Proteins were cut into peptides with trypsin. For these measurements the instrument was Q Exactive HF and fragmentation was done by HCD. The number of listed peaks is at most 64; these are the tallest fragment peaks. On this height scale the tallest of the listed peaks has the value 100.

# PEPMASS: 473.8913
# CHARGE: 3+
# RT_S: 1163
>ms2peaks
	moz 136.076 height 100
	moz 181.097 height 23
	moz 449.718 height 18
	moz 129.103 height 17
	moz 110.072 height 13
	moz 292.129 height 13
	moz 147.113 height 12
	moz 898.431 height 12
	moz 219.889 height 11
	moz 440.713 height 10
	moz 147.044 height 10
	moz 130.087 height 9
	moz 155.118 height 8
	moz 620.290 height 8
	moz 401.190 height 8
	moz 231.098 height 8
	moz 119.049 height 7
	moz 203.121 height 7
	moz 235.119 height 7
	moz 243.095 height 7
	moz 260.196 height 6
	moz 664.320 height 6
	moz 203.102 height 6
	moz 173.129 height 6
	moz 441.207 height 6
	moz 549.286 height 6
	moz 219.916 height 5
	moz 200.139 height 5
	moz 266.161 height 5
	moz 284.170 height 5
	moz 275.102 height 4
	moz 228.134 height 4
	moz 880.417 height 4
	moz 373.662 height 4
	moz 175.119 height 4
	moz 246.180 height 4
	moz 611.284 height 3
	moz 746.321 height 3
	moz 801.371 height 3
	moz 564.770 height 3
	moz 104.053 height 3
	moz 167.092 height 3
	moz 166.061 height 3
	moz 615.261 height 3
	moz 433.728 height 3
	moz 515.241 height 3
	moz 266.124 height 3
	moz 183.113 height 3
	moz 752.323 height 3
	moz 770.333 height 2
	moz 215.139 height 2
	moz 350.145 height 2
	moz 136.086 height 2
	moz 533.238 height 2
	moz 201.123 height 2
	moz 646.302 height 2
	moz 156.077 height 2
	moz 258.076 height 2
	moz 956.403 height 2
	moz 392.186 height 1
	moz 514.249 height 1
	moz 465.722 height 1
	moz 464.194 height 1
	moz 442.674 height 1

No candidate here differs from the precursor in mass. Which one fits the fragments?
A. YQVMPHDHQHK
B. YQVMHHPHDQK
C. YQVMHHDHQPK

A, sequence YQVMPHDHQHK. The number of matched b and y ions is 11 for A, 6 for B and 6 for C.

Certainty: 99%
Identified fragments: {"imm. M": 104.053, "imm. H": 110.072, "y1-H2O": 129.103, "y1-NH3": 130.087, "imm. Y": 136.076, "y1": 147.113, "QV-CO internal": 200.139, "QV internal": 228.134, "PH internal": 235.119, "HQ internal": 266.124, "y2-H2O": 266.161, "b2-NH3": 275.102, "y2": 284.170, "b2": 292.129, "PHD internal": 350.145, "y6-H2O++": 392.186, "y6++": 401.190, "y7-H2O++": 440.713, "y7-NH3++": 441.207, "y7++": 449.718, "y8++": 515.241, "y4": 549.286, "y9++": 564.770, "PHDHQ internal": 615.261, "y10-NH3++": 620.290, "y5-H2O": 646.302, "y5": 664.320, "PHDHQH internal": 752.323, "y6": 801.371, "y7-H2O": 880.417, "y7": 898.431}